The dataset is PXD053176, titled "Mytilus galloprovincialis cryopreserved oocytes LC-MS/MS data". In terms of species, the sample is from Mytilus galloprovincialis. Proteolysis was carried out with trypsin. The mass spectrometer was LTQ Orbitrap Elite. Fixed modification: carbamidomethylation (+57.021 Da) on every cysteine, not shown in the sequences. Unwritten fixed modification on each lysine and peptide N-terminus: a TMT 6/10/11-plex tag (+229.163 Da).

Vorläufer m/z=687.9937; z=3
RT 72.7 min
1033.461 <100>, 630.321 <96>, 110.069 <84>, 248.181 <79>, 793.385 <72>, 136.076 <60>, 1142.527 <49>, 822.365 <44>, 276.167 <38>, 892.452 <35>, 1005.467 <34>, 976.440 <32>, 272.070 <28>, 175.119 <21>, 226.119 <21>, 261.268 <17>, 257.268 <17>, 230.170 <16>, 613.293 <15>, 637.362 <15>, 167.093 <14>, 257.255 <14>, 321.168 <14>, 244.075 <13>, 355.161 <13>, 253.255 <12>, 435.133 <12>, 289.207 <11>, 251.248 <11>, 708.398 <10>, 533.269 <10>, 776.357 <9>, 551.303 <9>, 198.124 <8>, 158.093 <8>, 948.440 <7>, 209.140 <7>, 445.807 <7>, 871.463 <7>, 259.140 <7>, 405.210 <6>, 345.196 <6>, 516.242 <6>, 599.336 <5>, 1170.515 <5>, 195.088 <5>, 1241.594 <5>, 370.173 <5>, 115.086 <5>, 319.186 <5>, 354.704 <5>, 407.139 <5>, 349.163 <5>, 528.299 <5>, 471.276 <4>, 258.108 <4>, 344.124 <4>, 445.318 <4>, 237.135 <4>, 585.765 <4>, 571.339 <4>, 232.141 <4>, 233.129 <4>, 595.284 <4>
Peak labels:
175.119	y1 +R
276.167	y2 +T
405.210	y3 +E
533.269	y4 +Q
630.321	y5 +P
793.385	y6 +Y
892.452	y7 +V
822.365	b5
976.440	b7 +PG
1033.461	b8 +G
1170.515	b9 +H
585.765	b9^2
158.093	y1-NH3
259.140	y2-NH3
516.242	y4-NH3
613.293	y5-NH3
776.357	y6-NH3
948.440	a7
1005.467	a8
1142.527	a9
167.093	int(GH-CO)
195.088	int(GH)
198.124	int(PQ-CO)
209.140	int(HV-CO)
226.119	int(PQ)
237.135	int(HV)
258.108	int(QE)
349.163	int(PGGH)
355.161	int(PQE)
110.069	imm. H
136.076	imm. Y
230.170	intact tag
What it could be:
1. Q(-17.03)CYASPGGHVYPQETR, 70%
Measured neutral mass: 2060.959 Da